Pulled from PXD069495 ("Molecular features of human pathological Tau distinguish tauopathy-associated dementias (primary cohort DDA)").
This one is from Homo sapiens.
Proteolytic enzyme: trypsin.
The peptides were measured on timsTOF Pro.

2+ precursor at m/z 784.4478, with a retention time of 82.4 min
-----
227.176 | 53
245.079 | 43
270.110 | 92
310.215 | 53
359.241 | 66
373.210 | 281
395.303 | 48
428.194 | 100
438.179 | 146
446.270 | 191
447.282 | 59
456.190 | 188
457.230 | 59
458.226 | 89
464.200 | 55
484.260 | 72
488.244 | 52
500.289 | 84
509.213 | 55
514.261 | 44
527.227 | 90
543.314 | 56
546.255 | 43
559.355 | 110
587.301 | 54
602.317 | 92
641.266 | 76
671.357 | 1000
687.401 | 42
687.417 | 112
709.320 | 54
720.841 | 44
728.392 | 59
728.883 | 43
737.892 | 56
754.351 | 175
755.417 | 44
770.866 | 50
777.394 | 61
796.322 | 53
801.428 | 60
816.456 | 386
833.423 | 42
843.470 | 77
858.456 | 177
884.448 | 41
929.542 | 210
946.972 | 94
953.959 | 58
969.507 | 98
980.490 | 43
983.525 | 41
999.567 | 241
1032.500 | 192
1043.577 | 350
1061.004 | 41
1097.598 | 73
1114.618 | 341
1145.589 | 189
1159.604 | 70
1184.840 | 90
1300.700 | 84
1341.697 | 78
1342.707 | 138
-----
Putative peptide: ILPVLC(pam)GLTVDPEK
Confidence: 0.99
Modifications: propionamide on C6; Chemical formula: C71H122N16O21S; Error: +7.6 ppm; Taxon: Homo sapiens; Observed mass: 1566.881 Da; Order not fixed by the main ion series: P3-V4, L8-T9, P12-K14
What each peak is: b2 (227.18), int(LPV) (310.22), y3 (373.21), int(PVLC(pam)) (484.26), y4 (488.24), y5 (587.30), y12²⁺ (671.36), y7 (801.43), y8 (858.46), y9 (1032.50), y10 (1145.59), y12 (1341.70)